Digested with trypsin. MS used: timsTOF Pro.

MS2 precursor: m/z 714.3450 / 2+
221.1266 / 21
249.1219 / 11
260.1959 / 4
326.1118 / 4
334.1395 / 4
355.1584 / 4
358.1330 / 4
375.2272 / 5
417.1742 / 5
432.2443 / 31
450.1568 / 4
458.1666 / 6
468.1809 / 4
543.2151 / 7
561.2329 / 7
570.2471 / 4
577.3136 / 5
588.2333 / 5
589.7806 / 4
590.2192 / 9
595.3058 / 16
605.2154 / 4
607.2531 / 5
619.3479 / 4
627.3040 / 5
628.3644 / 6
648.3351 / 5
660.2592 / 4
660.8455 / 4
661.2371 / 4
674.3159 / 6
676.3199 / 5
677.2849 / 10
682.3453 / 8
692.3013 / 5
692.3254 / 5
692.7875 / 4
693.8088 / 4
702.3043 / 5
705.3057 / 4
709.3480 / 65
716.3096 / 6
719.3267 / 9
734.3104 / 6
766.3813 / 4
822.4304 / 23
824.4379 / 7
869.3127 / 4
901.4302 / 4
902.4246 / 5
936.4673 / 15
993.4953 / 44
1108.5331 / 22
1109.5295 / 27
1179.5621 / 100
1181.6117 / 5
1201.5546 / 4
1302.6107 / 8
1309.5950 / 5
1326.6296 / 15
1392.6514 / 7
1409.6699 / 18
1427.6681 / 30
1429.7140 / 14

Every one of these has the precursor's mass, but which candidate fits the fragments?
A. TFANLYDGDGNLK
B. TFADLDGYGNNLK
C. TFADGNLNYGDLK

Answer: C, TFADGNLNYGDLK. How many b and y ions match? 5 for A, 6 for B and 13 for C.

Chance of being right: 99%
Assigned peaks: 260.1959 y2; 375.2272 y3; 432.2443 y4; 595.3058 y5; 709.3480 y6; 822.4304 y7; 936.4673 y8; 993.4953 y9; 1108.5331 y10; 1179.5621 y11; 1326.6296 y12; 249.1219 b2; 719.3267 b7; 692.3254 y6-NH3; 1309.5950 y12-NH3; 417.1742 b4-H2O; 588.2333 b6-H2O; 702.3043 b7-NH3; 221.1266 a2; 1427.6681 precursor; 334.1395 int. FAD; 358.1330 int. ADGN; 450.1568 int. NYGD; 1109.5295 y10 13C